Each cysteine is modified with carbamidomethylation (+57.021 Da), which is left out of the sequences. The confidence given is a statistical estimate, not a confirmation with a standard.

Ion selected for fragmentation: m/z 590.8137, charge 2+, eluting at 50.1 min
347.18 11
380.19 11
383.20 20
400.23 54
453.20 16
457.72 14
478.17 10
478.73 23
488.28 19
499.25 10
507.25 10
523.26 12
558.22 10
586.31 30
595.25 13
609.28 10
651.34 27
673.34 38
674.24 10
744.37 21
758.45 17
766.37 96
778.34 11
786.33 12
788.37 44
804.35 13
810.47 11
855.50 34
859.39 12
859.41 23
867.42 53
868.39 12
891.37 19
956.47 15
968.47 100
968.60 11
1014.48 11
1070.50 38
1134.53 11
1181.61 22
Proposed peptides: {"VLTTDYNNLK": 0.99}
Chemical formula: C52H85N13O18 | Calculated monoisotopic mass: 1179.6136 Da | Explained intensity: 31% | Bond coverage: 5 of 9 | Source protein: 1,3-beta-glucanosyltransferase gas2 (gas2, Q9USU5) | Residues: 316-325 | Taxon: Schizosaccharomyces pombe | Precursor neutral mass: 1179.613 Da
Matched peaks: 488.28 = y4 | 651.34 = y5 | 766.37 = y6 | 867.42 = y7 | 968.47 = y8

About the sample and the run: The analysed material came from Schizosaccharomyces pombe 927. Conditions of this sample: material: mitochondria; extract: anti-cMyc immunoprecipitate. Digestion protease: trypsin. Tandem mass spectra were obtained on timsTOF Pro.